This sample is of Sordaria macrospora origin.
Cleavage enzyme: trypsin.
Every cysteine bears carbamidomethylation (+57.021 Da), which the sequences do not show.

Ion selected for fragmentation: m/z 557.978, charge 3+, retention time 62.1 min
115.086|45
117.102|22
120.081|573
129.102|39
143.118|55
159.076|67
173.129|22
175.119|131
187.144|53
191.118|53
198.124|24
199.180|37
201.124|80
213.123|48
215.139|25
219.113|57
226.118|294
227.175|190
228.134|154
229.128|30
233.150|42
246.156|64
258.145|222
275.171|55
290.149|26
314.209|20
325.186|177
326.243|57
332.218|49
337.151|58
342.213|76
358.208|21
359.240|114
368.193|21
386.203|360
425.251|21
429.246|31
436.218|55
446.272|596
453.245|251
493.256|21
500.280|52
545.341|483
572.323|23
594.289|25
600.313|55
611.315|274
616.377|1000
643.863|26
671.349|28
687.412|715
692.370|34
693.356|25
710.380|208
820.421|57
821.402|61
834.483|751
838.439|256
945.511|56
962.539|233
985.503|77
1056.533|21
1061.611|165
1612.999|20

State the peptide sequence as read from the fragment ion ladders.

From precursor m/z 557.978 and charge 3+, the neutral mass comes to 1670.912 Da.

The y series goes from the C-terminus, and its starting value is water plus a proton (19.018):
y1 175.119: +156.101 = R
y2 246.156: +71.037 = A
y3 359.240: +113.084 = L/I
y4 446.272: +87.032 = S
y5 545.341: +99.069 = V
y6 616.377: +71.036 = A
y7 687.412: +71.035 = A
y8 834.483: +147.071 = F
y9 962.539: +128.056 = Q
y10 1061.611: +99.072 = V
From the final y ion to the full peptide (MH+): 610.31 = residues left unassigned

For the b series, read from the N-terminus and start from a proton (1.007):
b2 159.076: +158.069 = a mass that would fit A + S, or G + T
b3 258.145: +99.069 = V
b4 386.203: +128.058 = Q
b6 611.315: +225.112 = a mass that would fit P + Q
b7 710.380: +99.065 = V
b8 838.439: +128.059 = Q
b9 985.503: +147.064 = F

Putting the steps together: [gap 158.069]VQ[gap 225.112]VQFAAVSLAR. This is not a full sequence. Each L may be isoleucine.

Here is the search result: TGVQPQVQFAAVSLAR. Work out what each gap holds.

The gap of 158.069 is TG, calculated 158.069.
The gap of 225.112 is PQ, calculated 225.111.
Calculated mass 1670.910 Da; observed 1670.912 Da.

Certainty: near certain
Explained peaks: [(616.377, "y6"), (834.483, "y8"), (687.412, "y7"), (446.272, "y4"), (120.081, "immonium F"), (545.341, "y5"), (386.203, "b4"), (226.118, "int QP"), (611.315, "b6"), (838.439, "b8"), (453.245, "int VQPQ"), (962.539, "y9"), (258.145, "b3"), (710.380, "b7"), (325.186, "int VQP"), (1061.611, "y10"), (228.134, "int VQ"), (175.119, "y1"), (359.240, "y3"), (201.124, "int SL"), (985.503, "b9"), (342.213, "y3-NH3"), (159.076, "b2"), (246.156, "y2"), (820.421, "b8-H2O"), (219.113, "int FA"), (945.511, "y9-NH3"), (600.313, "int PQVQF"), (191.118, "int FA-CO"), (692.370, "b7-H2O"), (429.246, "y4-NH3"), (229.128, "y2-NH3"), (671.349, "int PQVQFA"), (643.863, "y12++"), (290.149, "int FAA"), (594.289, "b6-NH3"), (693.356, "b7-NH3"), (198.124, "int QP-CO"), (173.129, "int SL-CO"), (368.193, "b4-H2O"), (358.208, "a4")]